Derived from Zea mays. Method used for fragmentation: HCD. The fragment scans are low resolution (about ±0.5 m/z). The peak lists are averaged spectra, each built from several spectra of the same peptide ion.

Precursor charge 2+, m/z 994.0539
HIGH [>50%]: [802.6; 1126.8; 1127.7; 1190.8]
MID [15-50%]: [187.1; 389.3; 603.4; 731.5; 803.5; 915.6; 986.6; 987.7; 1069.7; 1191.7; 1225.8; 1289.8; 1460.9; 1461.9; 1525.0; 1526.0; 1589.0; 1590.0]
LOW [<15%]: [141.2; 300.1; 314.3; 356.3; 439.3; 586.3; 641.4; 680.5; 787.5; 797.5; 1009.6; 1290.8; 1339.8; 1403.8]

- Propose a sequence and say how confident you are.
  VSVIGAGNVGM(ox)AIAQTILTR
Confidence: 0.99
Other contenders: nothing close

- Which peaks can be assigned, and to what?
  b2+ 187.1
y3+ 389.3
b5-NH3+ 439.3
y5+ 603.4
b8-H2O+ 680.5
y6+ 731.5
b9+ 797.5
y7+ 802.6
y7+ 13C 803.5
y8+ 915.6
y9+ 986.6
y9+ 13C 987.7
y11+ 1190.8
y11+ 13C 1191.7
y12+ 1289.8
y12+ 13C 1290.8
y13+ 1403.8
y14+ 1460.9
y14+ 13C 1461.9
y16+ 1589.0
y16+ 13C 1590.0

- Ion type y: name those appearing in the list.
  y3, y5, y6, y7, y8, y9, y11, y12, y13, y14 and y16.